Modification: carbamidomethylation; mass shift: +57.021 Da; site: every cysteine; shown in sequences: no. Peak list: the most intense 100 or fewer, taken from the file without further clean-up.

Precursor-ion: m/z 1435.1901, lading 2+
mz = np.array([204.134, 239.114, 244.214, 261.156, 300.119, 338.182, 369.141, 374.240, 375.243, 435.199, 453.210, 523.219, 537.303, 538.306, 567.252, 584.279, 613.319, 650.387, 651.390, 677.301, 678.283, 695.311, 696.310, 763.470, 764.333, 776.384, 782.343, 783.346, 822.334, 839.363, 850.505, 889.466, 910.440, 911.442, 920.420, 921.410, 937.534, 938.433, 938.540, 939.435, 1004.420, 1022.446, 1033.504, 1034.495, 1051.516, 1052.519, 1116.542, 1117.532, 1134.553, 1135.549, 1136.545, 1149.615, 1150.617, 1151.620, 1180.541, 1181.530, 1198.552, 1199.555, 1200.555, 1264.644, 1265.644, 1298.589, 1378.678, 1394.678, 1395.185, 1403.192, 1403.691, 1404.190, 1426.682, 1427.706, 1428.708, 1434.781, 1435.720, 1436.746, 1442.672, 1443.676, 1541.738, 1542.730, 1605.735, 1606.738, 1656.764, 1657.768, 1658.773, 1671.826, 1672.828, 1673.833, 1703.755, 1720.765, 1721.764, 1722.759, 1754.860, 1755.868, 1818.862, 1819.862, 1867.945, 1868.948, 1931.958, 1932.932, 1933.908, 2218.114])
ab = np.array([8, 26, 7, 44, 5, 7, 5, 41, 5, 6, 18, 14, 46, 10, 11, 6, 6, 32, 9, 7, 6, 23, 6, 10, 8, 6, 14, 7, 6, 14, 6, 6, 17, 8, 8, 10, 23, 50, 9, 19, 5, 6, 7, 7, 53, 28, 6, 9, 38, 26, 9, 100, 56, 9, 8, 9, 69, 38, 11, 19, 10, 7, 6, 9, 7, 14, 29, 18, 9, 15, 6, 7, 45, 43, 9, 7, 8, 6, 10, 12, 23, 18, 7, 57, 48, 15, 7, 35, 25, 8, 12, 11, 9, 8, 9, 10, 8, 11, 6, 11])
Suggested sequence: HTVDNQSGVLM(ox)PFYDPDSSILYLGGK
Estimated confidence: very strong
PTMs: oxidation on M11; Molecular formula: C128H193N31O42S; Calculated monoisotopic mass: 2868.3640 Da; Matched intensity: 88%; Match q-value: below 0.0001; Protein's organism: Entamoeba histolytica; Observed mass: 2868.366 Da; Order taken from the database: H1-T2, P12-F13, P16-D17, G25-K26
Assigned peaks: y2 = 204.134, b2 = 239.114, y3 = 261.156, PDS internal = 300.119, b3 = 338.182, y4 = 374.240, y4 isotope = 375.243, b4-H2O = 435.199, b4 = 453.210, PFYD internal = 523.219, y5 = 537.303, y5 isotope = 538.306, b5 = 567.252, PDSSIL internal = 613.319, y6 = 650.387, y6 isotope = 651.390, b6-H2O = 677.301, b6-NH3 = 678.283, b6 = 695.311, b6 isotope = 696.310, y7 = 763.470, b7-H2O = 764.333, b7 = 782.343, b7 isotope = 783.346, b8-NH3 = 822.334, b8 = 839.363, y8 = 850.505, a9 = 910.440, a9 isotope = 911.442, b9-H2O = 920.420, b9-NH3 = 921.410, y9 = 937.534, b9 = 938.433, y9 isotope = 938.540, b9 isotope = 939.435, b10-H2O = 1033.504, b10-NH3 = 1034.495, b10 = 1051.516, b10 isotope = 1052.519, b11-CH4SO = 1134.553, b11-CH4SO isotope = 1135.549, b11-CH4SO 2nd isotope = 1136.545, y11 = 1149.615, y11 isotope = 1150.617, y11 2nd isotope = 1151.620, b11-H2O = 1180.541, b11-NH3 = 1181.530, b11 = 1198.552, b11 isotope = 1199.555, b11 2nd isotope = 1200.555, y12 = 1264.644, y12 isotope = 1265.644, b13-CH4SO = 1378.678, precursor-CH4SO++ = 1403.192, precursor-CH4SO++ isotope = 1403.691, precursor-CH4SO++ 2nd isotope = 1404.190, precursor-NH3++ = 1426.682, y13 = 1427.706, y13 isotope = 1428.708, b13 = 1442.672, b13 isotope = 1443.676, b14-CH4SO = 1541.738, b14-CH4SO isotope = 1542.730, b14 = 1605.735, b14 isotope = 1606.738, b15-CH4SO = 1656.764, b15-CH4SO isotope = 1657.768, b15-CH4SO 2nd isotope = 1658.773, y15 = 1671.826, y15 isotope = 1672.828, y15 2nd isotope = 1673.833, b15 = 1720.765, b15 isotope = 1721.764, b15 2nd isotope = 1722.759, y16-CH4SO = 1754.860, y16-CH4SO isotope = 1755.868, y16 = 1818.862, y16 isotope = 1819.862, y17-CH4SO = 1867.945, y17-CH4SO isotope = 1868.948, y17 = 1931.958

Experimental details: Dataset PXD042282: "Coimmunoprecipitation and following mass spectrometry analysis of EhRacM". Species of origin: Entamoeba histolytica HM-1:IMSS. DSP crosslinking, anti-HA agarose immunoprecipitation, HA-peptide elution; SP3 cleanup, reduction/alkylation, on-bead trypsin digestion; nanoLC C18 reverse-phase, Orbitrap Fusion Lumos DDA with HCD; Mascot/Scaffold search. Sample conditions: strain: HM-1:IMSS; material: trophozoites; genotype: empty vector (pEhEx-HA mock); treatment: DSP crosslinking; medium: BIS medium; extract: anti-HA co-immunoprecipitation eluate. Enzyme used for proteolysis: trypsin. Analysis was carried out on Orbitrap Fusion Lumos.